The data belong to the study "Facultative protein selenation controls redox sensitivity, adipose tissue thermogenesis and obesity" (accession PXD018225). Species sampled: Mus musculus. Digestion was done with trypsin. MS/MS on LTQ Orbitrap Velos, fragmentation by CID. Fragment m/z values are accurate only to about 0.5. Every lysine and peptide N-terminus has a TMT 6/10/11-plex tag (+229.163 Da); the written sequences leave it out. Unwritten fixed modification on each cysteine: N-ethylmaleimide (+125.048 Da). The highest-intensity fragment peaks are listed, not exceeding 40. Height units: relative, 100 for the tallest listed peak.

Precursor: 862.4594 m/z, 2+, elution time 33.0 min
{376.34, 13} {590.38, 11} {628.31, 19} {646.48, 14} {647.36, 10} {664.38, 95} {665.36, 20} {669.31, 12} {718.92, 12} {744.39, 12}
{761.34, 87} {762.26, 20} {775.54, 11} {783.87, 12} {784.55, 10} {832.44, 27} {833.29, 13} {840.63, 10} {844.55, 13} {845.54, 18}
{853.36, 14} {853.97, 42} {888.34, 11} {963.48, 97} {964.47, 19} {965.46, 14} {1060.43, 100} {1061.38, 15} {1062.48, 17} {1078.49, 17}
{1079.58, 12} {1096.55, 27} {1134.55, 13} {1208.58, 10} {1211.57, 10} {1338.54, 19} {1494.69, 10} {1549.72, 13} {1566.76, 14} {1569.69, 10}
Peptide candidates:
- RMEDALDNYVIR (confident, 99%)
Mods: only the fixed ones
Molecular formula: C71[13C]4H123N20[15N]O23S
Theoretical neutral mass: 1722.8926 Da
Error: +6.8 ppm
Share of listed intensity explained: 69%
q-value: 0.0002
From protein: Propionyl-CoA carboxylase alpha chain, mitochondrial (Pcca, Q91ZA3)
Measured neutral mass: 1722.904 Da
Stretches of unproven order: M2-E3, L6-D7, N8-Y9
Ion assignments:
628.31,b3-H2O+
664.38,y5+
665.36,y5+ isotope
669.31,b9++
718.92,b10++
744.39,b4-NH3+
761.34,b4+
762.26,b4+ isotope
775.54,b11++
832.44,b5+
833.29,b5+ isotope
853.36,p-H2O++
963.48,y8+
964.47,y8+ isotope
1060.43,b7+
1061.38,b7+ isotope
1078.49,y9+
1079.58,y9+ isotope
1338.54,y11+
1549.72,b11+